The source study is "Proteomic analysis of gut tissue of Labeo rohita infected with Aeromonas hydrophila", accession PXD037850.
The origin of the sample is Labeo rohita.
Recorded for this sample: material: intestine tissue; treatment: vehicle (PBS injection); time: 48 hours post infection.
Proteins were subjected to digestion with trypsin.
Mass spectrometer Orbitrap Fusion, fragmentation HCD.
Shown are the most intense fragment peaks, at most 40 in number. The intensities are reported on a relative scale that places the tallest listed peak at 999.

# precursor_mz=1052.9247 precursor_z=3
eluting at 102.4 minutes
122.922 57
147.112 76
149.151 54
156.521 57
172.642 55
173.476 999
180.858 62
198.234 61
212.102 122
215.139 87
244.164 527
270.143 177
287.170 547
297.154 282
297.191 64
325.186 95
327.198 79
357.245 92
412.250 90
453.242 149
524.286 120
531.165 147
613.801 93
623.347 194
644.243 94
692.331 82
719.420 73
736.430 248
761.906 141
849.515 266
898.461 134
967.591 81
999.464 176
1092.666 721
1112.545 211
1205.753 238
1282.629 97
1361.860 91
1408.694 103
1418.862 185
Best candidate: (carb)-NDEELNKLLGGVTIAQGGVLPNIQAVLLPK
Confidence: less likely
Measured neutral mass: 3155.752 Da
Fragment assignments: y1 (147.112); PN internal (212.102); TI internal (215.139); y2 (244.164); LPN internal (325.186); LGGV internal (327.198); y3 (357.245); IQAV internal (412.250); PNIQ internal (453.242); b4 (531.165); b11++ (613.801); PNIQAV internal (623.347); b5 (644.243); b17++ (898.461); b8 (999.464); y10 (1092.666); b9 (1112.545); y11 (1205.753); y13 (1361.860); b13-H2O (1408.694); y14 (1418.862)